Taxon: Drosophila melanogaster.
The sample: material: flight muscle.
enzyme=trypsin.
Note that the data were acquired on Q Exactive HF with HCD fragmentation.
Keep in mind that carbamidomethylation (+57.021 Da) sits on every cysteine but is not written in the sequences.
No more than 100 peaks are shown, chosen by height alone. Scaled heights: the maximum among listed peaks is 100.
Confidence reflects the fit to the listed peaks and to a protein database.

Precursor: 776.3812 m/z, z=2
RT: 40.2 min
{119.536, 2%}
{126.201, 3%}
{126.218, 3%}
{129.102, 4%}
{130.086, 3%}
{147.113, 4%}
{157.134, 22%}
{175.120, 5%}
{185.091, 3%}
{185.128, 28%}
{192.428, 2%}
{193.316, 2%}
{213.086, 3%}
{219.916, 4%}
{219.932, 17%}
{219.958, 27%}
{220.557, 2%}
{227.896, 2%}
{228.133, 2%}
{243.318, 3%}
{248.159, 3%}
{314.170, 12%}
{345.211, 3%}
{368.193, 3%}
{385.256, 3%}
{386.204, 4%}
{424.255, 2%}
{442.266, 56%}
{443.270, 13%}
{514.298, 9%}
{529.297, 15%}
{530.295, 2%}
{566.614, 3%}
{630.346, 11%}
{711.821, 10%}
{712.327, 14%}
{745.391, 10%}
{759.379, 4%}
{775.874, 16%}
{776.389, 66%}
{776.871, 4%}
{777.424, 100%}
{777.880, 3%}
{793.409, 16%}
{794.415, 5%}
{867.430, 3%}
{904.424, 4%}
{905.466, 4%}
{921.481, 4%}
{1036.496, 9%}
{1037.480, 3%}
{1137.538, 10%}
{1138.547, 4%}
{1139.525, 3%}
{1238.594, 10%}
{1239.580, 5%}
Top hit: LAETTDQYTSPPTK
Reliability: 99%
Other candidates: none
PTMs: none | Calculated monoisotopic mass: 1550.7464 Da | Precursor mass error: +0.9 ppm | Matched intensity: 40% | Cleavages seen: 11 of 13 | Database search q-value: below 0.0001 | From protein: RH49330p (Sccpdh2, Q9VG81) | Residues: 347-360 | Precursor neutral mass: 1550.748 Da | Stretches of unproven order: L1-A2, D6-Q7
Peak assignments: 129.102 (y1-H2O), 130.086 (y1-NH3), 147.113 (y1), 157.134 (a2), 185.091 (int SP), 185.128 (b2), 248.159 (y2), 314.170 (b3), 345.211 (y3), 424.255 (y4-H2O), 442.266 (y4), 443.270 (y4 M+1), 529.297 (y5), 530.295 (y5 M+1), 630.346 (y6), 793.409 (y7), 794.415 (y7 M+1), 1036.496 (y9), 1137.538 (y10), 1138.547 (y10 M+1), 1238.594 (y11)